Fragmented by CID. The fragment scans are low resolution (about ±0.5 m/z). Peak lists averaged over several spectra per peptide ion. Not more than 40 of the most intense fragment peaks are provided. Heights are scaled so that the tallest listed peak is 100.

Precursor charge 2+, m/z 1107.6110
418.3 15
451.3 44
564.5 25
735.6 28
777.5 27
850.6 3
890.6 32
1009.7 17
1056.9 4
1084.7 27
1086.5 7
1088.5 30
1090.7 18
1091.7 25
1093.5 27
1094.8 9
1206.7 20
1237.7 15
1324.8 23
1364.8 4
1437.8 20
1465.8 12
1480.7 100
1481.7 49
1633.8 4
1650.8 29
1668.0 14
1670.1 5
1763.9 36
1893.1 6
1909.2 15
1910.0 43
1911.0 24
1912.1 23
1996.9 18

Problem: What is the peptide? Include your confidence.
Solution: (itraq8)-IETELSDIC(cam)DGILK(itraq8) [99%]

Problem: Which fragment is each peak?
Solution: 1480.7 -> b10, 1481.7 -> b10+i, 451.3 -> y1, 1763.9 -> b13, 890.6 -> b5, 1650.8 -> b12, 777.5 -> b4, 564.5 -> y2, 1324.8 -> y9, 1437.8 -> y10, 1009.7 -> y6, 418.3 -> b1, 1237.7 -> y8, 1668.0 -> y12, 1633.8 -> b12-NH3

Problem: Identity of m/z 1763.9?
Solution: The peak at m/z 1763.9 belongs to b13, i.e. the first 13 residues (IETELSDICDGIL), charge 1+.

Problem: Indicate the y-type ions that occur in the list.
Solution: y1, y2, y6, y8, y9, y10 and y12.